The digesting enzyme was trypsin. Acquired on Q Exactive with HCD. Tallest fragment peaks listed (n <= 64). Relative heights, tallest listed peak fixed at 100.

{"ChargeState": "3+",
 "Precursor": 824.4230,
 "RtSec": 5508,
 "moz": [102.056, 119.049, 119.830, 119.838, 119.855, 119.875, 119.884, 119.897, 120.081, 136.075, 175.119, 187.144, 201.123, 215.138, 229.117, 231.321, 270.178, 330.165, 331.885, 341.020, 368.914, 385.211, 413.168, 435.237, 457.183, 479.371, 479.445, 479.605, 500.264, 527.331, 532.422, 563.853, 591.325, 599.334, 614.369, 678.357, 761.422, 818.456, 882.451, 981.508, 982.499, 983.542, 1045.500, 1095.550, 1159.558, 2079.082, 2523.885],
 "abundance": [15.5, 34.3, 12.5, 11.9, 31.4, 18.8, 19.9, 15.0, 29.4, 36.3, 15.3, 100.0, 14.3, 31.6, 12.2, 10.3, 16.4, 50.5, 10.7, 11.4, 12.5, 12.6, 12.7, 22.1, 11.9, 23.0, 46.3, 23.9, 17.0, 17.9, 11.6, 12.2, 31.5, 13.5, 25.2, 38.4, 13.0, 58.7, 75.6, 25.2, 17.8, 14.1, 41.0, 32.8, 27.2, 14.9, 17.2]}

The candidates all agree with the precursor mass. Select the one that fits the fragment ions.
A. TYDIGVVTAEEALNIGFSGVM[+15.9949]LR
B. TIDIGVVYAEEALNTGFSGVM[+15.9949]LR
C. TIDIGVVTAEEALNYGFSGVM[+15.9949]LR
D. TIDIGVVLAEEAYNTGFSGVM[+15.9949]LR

Result: C, TIDIGVVTAEEALNYGFSGVM[+15.9949]LR. Looking at matched b and y ions, we get 5 for A, 9 for B, 11 for C and 9 for D.

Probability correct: 0.99
Fragment ions: y1 = 175.119; y3 = 435.237; y5 = 591.325; y6 = 678.357; y8 = 882.451; y9 = 1045.500; y10 = 1159.558; b2 = 215.138; b3 = 330.165; b5 = 500.264; b6 = 599.334; y5-CH4SO = 527.331; y10-CH4SO = 1095.550; b10-H2O = 981.508; a2 = 187.144; VT internal = 201.123; ID internal = 229.117; IGV internal = 270.178; imm. E = 102.056; imm. F = 120.081; imm. Y = 136.075